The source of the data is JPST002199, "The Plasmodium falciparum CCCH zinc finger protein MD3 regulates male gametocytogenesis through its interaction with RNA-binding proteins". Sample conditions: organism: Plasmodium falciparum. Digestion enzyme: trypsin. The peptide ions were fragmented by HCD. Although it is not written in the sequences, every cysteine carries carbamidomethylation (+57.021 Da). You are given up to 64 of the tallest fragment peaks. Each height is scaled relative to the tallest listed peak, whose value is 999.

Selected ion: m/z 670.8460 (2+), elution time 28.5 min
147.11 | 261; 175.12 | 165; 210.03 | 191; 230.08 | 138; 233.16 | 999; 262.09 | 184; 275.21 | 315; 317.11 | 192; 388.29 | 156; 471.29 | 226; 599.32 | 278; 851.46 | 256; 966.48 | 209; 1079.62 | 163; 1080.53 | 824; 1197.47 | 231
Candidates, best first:
  LFNDSNDFLKK: almost certain
Chemical formula: C61H93N15O19 | Theoretical neutral mass: 1339.6772 Da | Residues whose order the peaks leave open: L1-F2, S5-F8
Peak identities: [(147.11, "y1"), (275.21, "y2"), (388.29, "y3"), (851.46, "y7"), (966.48, "y8"), (1080.53, "y9"), (233.16, "a2"), (230.08, "internal ND"), (317.11, "internal NDS")]